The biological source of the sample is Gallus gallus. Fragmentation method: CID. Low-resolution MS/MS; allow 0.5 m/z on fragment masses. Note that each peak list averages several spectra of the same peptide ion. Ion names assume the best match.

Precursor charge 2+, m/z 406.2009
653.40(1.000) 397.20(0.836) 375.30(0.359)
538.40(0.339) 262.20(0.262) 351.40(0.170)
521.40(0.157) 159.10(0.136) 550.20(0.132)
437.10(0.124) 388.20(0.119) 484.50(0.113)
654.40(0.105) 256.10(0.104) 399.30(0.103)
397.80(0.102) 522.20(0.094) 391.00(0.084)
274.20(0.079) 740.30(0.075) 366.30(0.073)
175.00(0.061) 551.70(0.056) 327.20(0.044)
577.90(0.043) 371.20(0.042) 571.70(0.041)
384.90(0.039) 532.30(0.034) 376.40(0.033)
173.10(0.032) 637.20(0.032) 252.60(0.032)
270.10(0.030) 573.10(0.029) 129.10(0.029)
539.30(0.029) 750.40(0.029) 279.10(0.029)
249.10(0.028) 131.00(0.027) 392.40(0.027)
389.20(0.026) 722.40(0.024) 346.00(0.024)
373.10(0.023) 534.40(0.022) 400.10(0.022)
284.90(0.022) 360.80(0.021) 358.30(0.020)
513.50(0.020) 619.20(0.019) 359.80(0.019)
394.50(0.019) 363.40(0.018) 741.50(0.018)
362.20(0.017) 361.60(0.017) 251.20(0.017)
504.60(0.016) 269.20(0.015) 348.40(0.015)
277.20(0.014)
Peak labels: {"y2 +SR": 262.20, "y3 +L": 375.30, "y4 +Y": 538.40, "y5 +D": 653.40, "y6 +S": 740.30, "b2 +AS": 159.10, "b3 +D": 274.20, "b4 +Y": 437.10, "b5 +L": 550.20, "b6 +S": 637.20, "y3-NH3": 358.30, "y4-NH3": 521.40, "y6-H2O": 722.40, "b3-H2O": 256.10, "b5-H2O": 532.30, "a2": 131.00, "precursor-H2O 2+": 397.20, "y3 M+1": 376.40, "y4 M+1": 539.30, "y5 M+1": 654.40}
Peptide call: ASDYLSR
Assignment confidence: high, 99%
Next best: nothing close
Share of listed intensity explained: 68%
Bond coverage: 6 of 6
Residues the ladder does not order: none